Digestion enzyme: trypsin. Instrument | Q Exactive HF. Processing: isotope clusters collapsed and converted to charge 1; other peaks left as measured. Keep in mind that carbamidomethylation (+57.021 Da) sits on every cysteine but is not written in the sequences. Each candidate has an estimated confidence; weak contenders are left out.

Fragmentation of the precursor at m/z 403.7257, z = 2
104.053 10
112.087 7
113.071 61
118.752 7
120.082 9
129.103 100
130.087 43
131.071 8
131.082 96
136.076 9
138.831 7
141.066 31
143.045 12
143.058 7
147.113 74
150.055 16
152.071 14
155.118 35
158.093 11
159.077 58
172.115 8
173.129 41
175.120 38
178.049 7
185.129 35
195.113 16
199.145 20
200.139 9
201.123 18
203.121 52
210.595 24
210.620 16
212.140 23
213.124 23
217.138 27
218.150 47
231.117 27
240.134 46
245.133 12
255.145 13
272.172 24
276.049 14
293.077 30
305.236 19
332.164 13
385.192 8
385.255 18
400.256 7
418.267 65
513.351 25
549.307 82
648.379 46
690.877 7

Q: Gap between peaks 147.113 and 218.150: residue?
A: The interval measures 71.037 and matches alanine (A), residue mass 71.037.

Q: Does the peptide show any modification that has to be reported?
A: None.

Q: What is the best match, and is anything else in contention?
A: GTVMISAK
Estimated confidence: confident

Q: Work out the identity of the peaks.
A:
129.103 y1-18
131.082 a2
549.307 y5
147.113 y1
418.267 y4
159.077 b2
203.121 int. VM-28
218.150 y2
240.134 b3-18
648.379 y6
130.087 y1-17
141.066 b2-18
217.138 int. MI-28
231.117 int. VM
201.123 y2-17
332.164 int. TVM
245.133 int. MI
104.053 imm. M
200.139 y2-18
400.256 y4-18

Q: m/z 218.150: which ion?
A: The peak at m/z 218.150 belongs to y2, i.e. the last 2 residues (AK), charge 1+.

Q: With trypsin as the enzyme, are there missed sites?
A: None.